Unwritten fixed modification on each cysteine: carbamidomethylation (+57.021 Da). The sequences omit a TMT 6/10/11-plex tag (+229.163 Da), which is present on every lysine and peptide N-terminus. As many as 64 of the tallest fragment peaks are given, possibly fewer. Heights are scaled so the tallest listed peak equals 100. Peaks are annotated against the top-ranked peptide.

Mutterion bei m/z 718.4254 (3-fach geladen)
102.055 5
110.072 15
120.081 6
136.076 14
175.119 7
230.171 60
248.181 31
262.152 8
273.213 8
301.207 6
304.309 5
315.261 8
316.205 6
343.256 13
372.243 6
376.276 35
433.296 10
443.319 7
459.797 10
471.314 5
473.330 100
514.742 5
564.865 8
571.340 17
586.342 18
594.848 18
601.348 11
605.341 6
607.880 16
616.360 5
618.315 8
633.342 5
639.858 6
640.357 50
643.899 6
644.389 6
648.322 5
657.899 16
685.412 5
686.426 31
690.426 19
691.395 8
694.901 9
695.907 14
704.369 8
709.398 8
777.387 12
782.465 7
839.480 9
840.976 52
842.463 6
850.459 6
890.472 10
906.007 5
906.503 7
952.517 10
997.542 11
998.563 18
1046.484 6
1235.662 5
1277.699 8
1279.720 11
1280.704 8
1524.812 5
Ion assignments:
- y1 +K, 376.276
- y2 +P, 473.330
- y4 +PD, 685.412
- y5 +P, 782.465
- y6 +G, 839.480
- y13^2+, 906.007
- b1 +L, 343.256
- b4^2+ +SMK, 459.797
- b6^2+ +PL, 564.865
- b8^2+ +GE, 657.899
- b12^2+, 840.976
- a1, 315.261
- Imm-E, 102.055
- intact tag, 230.171
- y13^2+ isotope, 906.503
Interpretation: LSMKPLGEGPPDPK
Confidence: 99%
Could also be: n/a
Modifications: only the fixed ones
Chemical formula: C89[13C]12H168N19[15N]3O26S
Calculated mass: 2152.2534 Da
Precursor error: +0.4 ppm
Explained intensity: 39%
Cleavages seen: 8 of 13
Protein match: Brefeldin A-inhibited guanine nucleotide-exchange protein 2 (Arfgef2, Q7TSU1)
Residues: 391-404
Taxon: Rattus norvegicus
Order not fixed by the main ion series: S2-K4, P5-L6, G7-E8, P11-D12

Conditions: This sample is of Rattus norvegicus origin. Recorded for this sample: material: adenohypophysis; multiplexed conditions: negative control and GnRH (gonadorelin) treated. Proteolysis was carried out with trypsin. Instrument: Q Exactive HF (fragmentation by HCD).